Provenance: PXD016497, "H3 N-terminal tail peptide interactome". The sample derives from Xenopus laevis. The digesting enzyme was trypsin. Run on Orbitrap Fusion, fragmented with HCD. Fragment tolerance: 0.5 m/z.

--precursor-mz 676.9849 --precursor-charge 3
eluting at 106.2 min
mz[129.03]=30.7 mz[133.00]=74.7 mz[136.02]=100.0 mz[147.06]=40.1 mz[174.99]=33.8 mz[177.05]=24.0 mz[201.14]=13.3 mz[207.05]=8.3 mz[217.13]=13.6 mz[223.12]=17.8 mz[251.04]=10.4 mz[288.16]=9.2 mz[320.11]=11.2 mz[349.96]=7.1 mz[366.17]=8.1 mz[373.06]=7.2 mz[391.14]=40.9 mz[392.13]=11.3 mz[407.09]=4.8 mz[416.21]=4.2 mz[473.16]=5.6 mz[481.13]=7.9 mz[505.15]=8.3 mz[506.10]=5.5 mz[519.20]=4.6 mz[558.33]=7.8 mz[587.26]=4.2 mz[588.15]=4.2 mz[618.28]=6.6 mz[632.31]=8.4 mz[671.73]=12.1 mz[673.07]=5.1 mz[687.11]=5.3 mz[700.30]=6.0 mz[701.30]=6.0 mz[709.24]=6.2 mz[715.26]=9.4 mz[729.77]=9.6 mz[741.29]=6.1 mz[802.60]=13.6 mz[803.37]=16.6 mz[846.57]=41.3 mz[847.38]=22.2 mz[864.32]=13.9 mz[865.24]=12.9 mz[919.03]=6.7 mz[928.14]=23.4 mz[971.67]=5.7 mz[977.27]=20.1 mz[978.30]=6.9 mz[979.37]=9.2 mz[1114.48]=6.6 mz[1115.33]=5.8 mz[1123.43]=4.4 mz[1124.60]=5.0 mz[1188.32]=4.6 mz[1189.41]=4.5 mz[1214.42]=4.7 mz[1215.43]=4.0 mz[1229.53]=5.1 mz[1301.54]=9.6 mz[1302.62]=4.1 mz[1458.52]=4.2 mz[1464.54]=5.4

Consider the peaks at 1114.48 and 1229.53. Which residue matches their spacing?
The residue matching the gap of 115.05 is aspartate (D), residue mass 115.03.

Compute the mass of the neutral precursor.
The expression (m/z − 1.00728) × 3 evaluates to 2027.933 Da.

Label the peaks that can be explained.
129.03 -> y1-H2O; 136.02 -> Imm-Y; 147.06 -> y1; 174.99 -> b2; 320.11 -> b3-H2O; 373.06 -> y3-H2O; 391.14 -> y3; 392.13 -> y3 isotope; 407.09 -> b4-H2O; 505.15 -> y4; 618.28 -> y5; 671.73 -> y11++; 687.11 -> b6; 729.77 -> y12++; 803.37 -> y13++; 846.57 -> y14++; 864.32 -> y7; 919.03 -> y15-H2O++; 928.14 -> y15++; 971.67 -> y16++; 1114.48 -> y9; 1115.33 -> y9 isotope; 1229.53 -> y10

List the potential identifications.
SSYSFDLDHIDMINPFK (confidence 99%)

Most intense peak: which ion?
Assignment for m/z 136.02: Imm-Y, i.e. the immonium ion of tyrosine.

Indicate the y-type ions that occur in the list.
y1, y3, y4, y5, y7, y9, y10, y11, y12, y13, y14, y15 and y16.

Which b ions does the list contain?
b2 and b6.

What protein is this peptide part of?
Tacc3 protein (tacc3.L, A0JMR5), residues 276 to 292.